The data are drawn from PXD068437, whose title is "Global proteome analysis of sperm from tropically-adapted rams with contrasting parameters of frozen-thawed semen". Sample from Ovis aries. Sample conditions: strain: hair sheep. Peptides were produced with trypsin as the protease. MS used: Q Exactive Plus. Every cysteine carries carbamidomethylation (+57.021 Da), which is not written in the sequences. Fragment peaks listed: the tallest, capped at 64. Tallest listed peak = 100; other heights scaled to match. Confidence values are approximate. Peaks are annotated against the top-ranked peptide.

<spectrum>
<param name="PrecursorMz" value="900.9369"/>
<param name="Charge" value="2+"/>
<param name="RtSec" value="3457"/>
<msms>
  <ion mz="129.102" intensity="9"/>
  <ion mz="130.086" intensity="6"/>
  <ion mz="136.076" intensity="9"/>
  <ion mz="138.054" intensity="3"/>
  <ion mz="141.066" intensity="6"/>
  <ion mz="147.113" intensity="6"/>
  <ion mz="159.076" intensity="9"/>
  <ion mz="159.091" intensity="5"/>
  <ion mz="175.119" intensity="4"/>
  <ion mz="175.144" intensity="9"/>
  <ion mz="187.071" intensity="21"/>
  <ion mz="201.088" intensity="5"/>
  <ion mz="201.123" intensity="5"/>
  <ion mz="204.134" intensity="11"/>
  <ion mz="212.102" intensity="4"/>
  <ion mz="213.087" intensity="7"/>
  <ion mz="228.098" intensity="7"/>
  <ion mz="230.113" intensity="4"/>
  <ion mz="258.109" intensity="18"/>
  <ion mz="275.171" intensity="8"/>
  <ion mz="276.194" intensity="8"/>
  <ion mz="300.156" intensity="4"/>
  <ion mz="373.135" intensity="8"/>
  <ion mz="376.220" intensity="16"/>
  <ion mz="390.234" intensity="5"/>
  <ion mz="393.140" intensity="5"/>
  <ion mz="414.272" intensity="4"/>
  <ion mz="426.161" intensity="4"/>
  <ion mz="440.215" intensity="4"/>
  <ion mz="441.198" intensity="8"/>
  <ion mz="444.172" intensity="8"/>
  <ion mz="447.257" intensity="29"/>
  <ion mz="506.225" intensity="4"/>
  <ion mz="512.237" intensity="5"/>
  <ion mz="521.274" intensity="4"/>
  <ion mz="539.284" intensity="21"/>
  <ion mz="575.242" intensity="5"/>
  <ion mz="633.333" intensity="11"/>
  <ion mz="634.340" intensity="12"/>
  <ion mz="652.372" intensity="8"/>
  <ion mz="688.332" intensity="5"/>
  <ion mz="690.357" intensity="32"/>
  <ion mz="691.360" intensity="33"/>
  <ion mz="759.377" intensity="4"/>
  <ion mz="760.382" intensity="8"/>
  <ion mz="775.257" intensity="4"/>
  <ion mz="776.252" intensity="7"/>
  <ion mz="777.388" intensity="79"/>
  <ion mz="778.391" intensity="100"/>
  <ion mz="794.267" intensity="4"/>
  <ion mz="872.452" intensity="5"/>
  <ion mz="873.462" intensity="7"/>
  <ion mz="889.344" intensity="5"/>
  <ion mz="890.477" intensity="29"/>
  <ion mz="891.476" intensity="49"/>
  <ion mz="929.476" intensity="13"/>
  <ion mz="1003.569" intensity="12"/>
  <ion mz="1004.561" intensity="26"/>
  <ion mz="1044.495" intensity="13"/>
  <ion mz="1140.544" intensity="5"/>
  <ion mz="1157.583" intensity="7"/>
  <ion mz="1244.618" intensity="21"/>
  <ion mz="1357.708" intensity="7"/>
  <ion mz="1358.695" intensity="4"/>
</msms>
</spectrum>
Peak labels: y1 +K (147.113); y2 +G (204.134); y3 +A (275.171); y4 +T (376.220); y5 +Y (539.284); y6 +I (652.372); y8 +GY (872.452); y9 +G (929.476); y10 +D (1044.495); y11 +L (1157.583); y12 +S (1244.618); y13 +L (1357.708); b2 +GE (187.071); b3 +A (258.109); b4 +D (373.135); b5 +A (444.172); y1-H2O (129.102); y1-NH3 (130.086); y5-H2O (521.274); b5-H2O (426.161); a2 (159.076); a3 (230.113); int. DAL (300.156); int. DGGY (393.140); int. YIY (440.215); imm Y (136.076)
Candidate peptides:
- GEADALSLDGGYIYTAGK (near certain)
Elemental formula: C79H121N19O29
Mass error: +0.8 ppm
Share of listed intensity explained: 31%
Bonds covered: 15 of 17
Neutral mass: 1799.859 Da
Order not fixed by the main ion series: G1-E2, G11-Y12